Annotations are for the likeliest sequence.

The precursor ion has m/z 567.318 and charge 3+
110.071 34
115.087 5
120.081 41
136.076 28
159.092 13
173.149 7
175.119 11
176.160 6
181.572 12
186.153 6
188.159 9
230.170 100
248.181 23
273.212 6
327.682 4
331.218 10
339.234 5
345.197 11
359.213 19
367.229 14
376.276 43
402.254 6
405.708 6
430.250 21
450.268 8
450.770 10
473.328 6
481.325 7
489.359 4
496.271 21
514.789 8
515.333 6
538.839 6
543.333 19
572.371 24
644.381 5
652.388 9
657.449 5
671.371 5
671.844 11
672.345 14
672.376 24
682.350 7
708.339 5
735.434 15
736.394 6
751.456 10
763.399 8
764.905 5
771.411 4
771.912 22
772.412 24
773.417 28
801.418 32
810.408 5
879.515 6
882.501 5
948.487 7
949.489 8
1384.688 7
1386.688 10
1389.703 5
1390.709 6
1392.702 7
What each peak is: 376.276 y1+ +K(+229.16), 450.268 y5++, 514.789 y6++ +E, 671.371 y9++ +ALE, 359.213 b1+ +(+229.16)-E, 430.250 b2+ +A, 543.333 b3+ +L, 672.376 b4+ +E, 801.418 b5+ +E, 948.487 b6+ +F, 572.371 y3-NH3+, 735.434 y4-NH3+, 882.501 y5-NH3+, 331.218 a1+, 402.254 a2+, 644.381 a4+, 120.081 imm(F), 136.076 imm(Y), 230.170 whole tag, 949.489 b6+ M+1
Proposed peptide: (+229.16)-EALEEFYGRK(+229.16)
Match confidence: 0.99
Also possible: -
Modifications: a TMT 6/10/11-plex tag on the N-terminus and a TMT 6/10/11-plex tag on K10
Formula: C72[13C]8H124N16[15N]2O22
Explained intensity: 49%
Cleavages seen: 7 of 9
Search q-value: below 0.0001
From protein: Diphthine methyl ester synthase (Dph5, Q9CWQ0)
Taxon: Mus musculus
Residues whose order the peaks leave open: Y7-R9

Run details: The sample was sourced from Mus musculus. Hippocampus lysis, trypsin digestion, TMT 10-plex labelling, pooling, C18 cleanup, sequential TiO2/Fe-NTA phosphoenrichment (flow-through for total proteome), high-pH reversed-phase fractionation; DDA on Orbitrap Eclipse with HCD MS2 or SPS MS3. Conditions of this sample: strain: C57BL/6J background; material: hippocampus; time: postnatal day 20; extract: total proteome (phospho-enrichment flow-through), high-pH reversed-phase fraction; tmt mix: 5 control and 5 Ndr1/2 double knockout hippocampi; fraction: high-pH fraction 4. The sample was digested using trypsin. Recorded with HCD fragmentation (instrument: Orbitrap Eclipse).